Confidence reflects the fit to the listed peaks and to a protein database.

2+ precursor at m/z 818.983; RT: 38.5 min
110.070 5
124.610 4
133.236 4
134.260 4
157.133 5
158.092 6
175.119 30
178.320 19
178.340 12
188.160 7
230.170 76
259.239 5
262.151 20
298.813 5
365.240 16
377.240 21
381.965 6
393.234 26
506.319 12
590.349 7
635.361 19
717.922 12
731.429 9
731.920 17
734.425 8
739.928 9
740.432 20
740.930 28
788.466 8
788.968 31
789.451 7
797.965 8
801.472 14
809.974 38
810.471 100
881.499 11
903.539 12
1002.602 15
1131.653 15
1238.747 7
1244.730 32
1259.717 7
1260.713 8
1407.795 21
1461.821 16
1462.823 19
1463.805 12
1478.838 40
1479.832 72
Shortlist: {"(tmt)-YIEVFK(tmt)SHR": "almost certain"}
PTMs: a TMT 6/10/11-plex tag on the N-terminus and a TMT 6/10/11-plex tag on K6
Elemental formula: C71[13C]8H123N17[15N]2O18
Calculated mass: 1635.9503 Da
Cleavages seen: 7 of 8
Species: Homo sapiens
Residues the ladder does not order: S7-H8
Ion assignments: 110.070 [imm(H)] | 158.092 [y1-NH3] | 175.119 [y1] | 230.170 [cleaved tag] | 365.240 [a1] | 393.234 [b1] | 506.319 [b2] | 635.361 [b3] | 731.920 [b8++] | 734.425 [b4] | 809.974 [p-H2O++] | 810.471 [p-NH3++] | 881.499 [b5] | 903.539 [y5] | 1002.602 [y6] | 1131.653 [y7] | 1238.747 [b6] | 1244.730 [y8] | 1462.823 [b8]

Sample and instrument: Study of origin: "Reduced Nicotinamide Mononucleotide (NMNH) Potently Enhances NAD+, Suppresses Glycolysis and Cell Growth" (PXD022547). The sample was taken from Homo sapiens. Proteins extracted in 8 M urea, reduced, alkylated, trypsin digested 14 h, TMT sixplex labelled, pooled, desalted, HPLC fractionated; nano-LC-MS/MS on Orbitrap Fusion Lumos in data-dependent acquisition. The sample: material: cultured cells. Cleaved with trypsin. MS instrument: Orbitrap Fusion Lumos | fragmentation: HCD.